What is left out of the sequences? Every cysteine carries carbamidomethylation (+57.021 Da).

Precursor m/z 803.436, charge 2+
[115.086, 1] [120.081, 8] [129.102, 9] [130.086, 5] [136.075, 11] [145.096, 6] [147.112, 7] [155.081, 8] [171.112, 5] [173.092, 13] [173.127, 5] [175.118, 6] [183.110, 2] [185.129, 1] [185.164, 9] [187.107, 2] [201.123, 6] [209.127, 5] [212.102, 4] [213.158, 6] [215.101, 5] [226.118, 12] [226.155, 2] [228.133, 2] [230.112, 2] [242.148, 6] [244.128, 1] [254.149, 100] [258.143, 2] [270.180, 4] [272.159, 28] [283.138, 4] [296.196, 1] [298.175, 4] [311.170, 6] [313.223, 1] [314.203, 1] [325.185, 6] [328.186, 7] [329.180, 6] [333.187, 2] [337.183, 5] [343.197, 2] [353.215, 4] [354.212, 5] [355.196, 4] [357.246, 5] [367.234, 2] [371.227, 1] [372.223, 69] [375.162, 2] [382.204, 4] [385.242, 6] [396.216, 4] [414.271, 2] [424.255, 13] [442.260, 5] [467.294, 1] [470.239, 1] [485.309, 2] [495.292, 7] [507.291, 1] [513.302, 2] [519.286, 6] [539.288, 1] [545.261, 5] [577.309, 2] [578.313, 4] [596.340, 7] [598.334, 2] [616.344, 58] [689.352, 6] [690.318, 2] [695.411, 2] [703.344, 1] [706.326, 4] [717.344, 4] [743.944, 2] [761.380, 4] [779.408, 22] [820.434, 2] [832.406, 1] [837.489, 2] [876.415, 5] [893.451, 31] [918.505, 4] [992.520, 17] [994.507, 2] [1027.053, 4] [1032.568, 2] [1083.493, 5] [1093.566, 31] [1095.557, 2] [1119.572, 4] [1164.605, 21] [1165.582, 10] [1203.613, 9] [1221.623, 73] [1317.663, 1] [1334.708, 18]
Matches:
#1 ATVLGATVNYPFPQK, secure
PTMs: none
Intensity explained: 81%
Bonds covered: 12 of 14
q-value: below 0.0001
Order not fixed by the main ion series: A1-T2, P13-Q14
Peak labels: 254.149 [b3-H2O], 1221.623 [y11], 372.223 [y3], 616.344 [y5], 893.451 [y7], 1093.566 [y9], 272.159 [b3], 779.408 [y6], 1164.605 [y10], 1334.708 [y12], 992.520 [y8], 424.255 [b5-H2O], 173.092 [b2], 226.118 [internal PQ], 136.075 [immonium Y], 185.164 [internal VL-CO], 129.102 [y1-H2O], 1203.613 [y11-H2O], 155.081 [b2-H2O], 120.081 [immonium F], 495.292 [b6-H2O], 596.340 [b7-H2O], 147.112 [y1], 242.148 [internal LGA], 519.286 [y4], 145.096 [a2], 213.158 [internal VL], 329.180 [internal GATV], 201.123 [internal TV], 385.242 [b4], 173.127 [internal TV-CO], 357.246 [a4], 442.260 [b5], 171.112 [internal LG], 354.212 [y3-H2O], 130.086 [y1-NH3], 876.415 [y7-NH3], 212.102 [internal GAT-H2O], 355.196 [y3-NH3], 270.180 [internal VLG], 414.271 [a5], 258.143 [y2-NH3], 343.197 [internal LGAT], 230.112 [internal GAT], 513.302 [b6], 367.234 [b4-H2O], 695.411 [b8-H2O], 485.309 [a6], 375.162 [internal NYP], 371.227 [internal TVLG], 470.239 [internal PFPQ]

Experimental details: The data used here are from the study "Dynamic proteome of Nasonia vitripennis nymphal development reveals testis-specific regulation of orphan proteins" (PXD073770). Taxon: Nasonia vitripennis. Digestion protease: trypsin. Mass spectrometer: Q Exactive HF.